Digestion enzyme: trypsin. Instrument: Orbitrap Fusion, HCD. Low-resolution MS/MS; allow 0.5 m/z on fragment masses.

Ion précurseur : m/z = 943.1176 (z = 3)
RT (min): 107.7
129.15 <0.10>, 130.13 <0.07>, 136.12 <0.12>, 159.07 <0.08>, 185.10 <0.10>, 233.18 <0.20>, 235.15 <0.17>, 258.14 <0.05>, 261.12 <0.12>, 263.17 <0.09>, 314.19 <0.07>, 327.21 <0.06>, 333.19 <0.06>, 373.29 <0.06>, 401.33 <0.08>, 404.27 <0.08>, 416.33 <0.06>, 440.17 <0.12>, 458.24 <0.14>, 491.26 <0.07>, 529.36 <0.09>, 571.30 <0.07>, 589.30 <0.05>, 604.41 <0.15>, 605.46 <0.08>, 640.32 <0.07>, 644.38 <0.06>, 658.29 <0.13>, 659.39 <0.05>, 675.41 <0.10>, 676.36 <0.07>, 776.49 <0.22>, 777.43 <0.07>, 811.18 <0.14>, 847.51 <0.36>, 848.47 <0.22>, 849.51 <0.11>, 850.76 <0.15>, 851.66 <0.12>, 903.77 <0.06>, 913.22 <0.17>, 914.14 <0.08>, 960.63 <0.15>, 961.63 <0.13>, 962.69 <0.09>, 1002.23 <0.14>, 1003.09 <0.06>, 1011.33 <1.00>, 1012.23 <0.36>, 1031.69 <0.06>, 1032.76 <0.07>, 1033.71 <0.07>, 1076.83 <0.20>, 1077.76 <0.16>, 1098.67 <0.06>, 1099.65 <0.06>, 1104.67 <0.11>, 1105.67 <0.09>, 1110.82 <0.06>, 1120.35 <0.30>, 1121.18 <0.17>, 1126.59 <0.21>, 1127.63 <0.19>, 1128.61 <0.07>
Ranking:
* EMASGLSMPVGFKN[Deamidated]GTDGSLATAINAMR - 0.85
Molecular formula: C118H195N33O41S3
Calculated mass: 2826.3350 Da
Bonds covered: 13 of 27
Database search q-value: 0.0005
Order not shown by the fragments: E1-M2, A3-L6, P9-V10, G11-F12, K13-D17, G18-S19, N25-R28
Fragment annotation:
- y4, 491.26
- y5, 604.41
- y6, 675.41
- y7, 776.49
- y8, 847.51
- y9, 960.63
- y11, 1104.67
- y16^2, 811.18
- y18^2, 913.22
- y20^2, 1011.33
- y21^2, 1076.83
- y22^2, 1120.35
- b2, 261.12
- b6, 589.30
- y20-H2O^2, 1002.23
- b3-H2O, 314.19
- b4-H2O, 401.33
- b5-H2O, 458.24
- b6-H2O, 571.30
- a2, 233.18
- b7-H2O or y6-NH3, 658.29
- y7+i, 777.43
- y8+i, 848.47
- y11+i, 1105.67